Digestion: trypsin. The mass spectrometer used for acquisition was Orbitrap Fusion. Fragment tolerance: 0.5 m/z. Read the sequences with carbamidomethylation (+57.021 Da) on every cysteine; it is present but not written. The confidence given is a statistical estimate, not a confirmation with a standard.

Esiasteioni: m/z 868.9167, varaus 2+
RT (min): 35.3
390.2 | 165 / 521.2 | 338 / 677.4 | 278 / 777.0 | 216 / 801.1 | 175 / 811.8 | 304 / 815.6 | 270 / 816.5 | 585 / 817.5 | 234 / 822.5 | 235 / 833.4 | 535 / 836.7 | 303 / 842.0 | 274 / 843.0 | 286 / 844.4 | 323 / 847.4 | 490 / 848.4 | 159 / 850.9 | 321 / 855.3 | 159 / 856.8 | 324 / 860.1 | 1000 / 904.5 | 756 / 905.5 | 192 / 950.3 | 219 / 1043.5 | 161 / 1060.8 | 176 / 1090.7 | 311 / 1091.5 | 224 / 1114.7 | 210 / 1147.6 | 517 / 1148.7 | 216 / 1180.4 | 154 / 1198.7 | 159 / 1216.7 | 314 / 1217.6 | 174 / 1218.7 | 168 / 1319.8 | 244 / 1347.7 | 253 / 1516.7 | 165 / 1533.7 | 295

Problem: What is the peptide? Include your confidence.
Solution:
1. ANTMTAGWGGLGVMWGK (99%)

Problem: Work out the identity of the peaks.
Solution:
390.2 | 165 [y(3) or a(4)] / 521.2 | 338 [y(4)] / 677.4 | 278 [y(6)] / 777.0 | 216 [unassigned] / 801.1 | 175 [unassigned] / 811.8 | 304 [unassigned] / 815.6 | 270 [unassigned] / 816.5 | 585 [unassigned] / 817.5 | 234 [unassigned] / 822.5 | 235 [unassigned] / 833.4 | 535 [b(8)] / 836.7 | 303 [unassigned] / 842.0 | 274 [unassigned] / 843.0 | 286 [unassigned] / 844.4 | 323 [unassigned] / 847.4 | 490 [y(8)] / 848.4 | 159 [y(8) M+1] / 850.9 | 321 [unassigned] / 855.3 | 159 [unassigned] / 856.8 | 324 [unassigned] / 860.1 | 1000 [p-H2O²⁺] / 904.5 | 756 [y(9)] / 905.5 | 192 [y(9) M+1] / 950.3 | 219 [unassigned] / 1043.5 | 161 [b(11)-NH3] / 1060.8 | 176 [unassigned] / 1090.7 | 311 [y(10)] / 1091.5 | 224 [unassigned] / 1114.7 | 210 [unassigned] / 1147.6 | 517 [y(11)] / 1148.7 | 216 [y(11) M+1] / 1180.4 | 154 [unassigned] / 1198.7 | 159 [b(13)-H2O] / 1216.7 | 314 [b(13)] / 1217.6 | 174 [b(13) M+1] / 1218.7 | 168 [y(12)] / 1319.8 | 244 [y(13)] / 1347.7 | 253 [b(14)] / 1516.7 | 165 [b(15)-NH3] / 1533.7 | 295 [b(15)]